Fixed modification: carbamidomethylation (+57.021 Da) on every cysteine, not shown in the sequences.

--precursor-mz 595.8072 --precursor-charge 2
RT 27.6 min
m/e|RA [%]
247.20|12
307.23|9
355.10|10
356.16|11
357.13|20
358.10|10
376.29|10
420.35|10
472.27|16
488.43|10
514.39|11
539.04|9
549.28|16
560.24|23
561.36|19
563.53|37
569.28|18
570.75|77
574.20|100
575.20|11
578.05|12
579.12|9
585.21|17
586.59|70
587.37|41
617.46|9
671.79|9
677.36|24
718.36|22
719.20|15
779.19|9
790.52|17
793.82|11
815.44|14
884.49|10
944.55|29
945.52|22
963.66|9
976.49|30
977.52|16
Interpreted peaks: 307.23 (y2), 420.35 (y3), 549.28 (y4), 677.36 (y5), 790.52 (y6), 976.49 (y8), 514.39 (b5), 884.49 (b8), 586.59 (parent-H2O²⁺), 977.52 (y8 iso1)
Assignment: ITDALQELCK (99%)
Chemical formula: C50H87N13O18S
Error: -1.2 ppm
Bond coverage: 6 of 9
Organism: Eubacterium limosum
Stretches of unproven order: I1-T2, D3-A4, C9-K10

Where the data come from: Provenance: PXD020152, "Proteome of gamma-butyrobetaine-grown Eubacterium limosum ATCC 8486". Source species: Eubacterium limosum. Conditions of this sample: strain: ATCC 8486; genome: CP019962.1; material: cells; treatment: gamma-butyrobetaine as growth substrate; dose: 50 mM; medium: defined anaerobic low salt medium. For digestion, trypsin was used. Instrument of acquisition: Orbitrap Fusion. Fragment masses are of low resolution, good to about 0.5 m/z.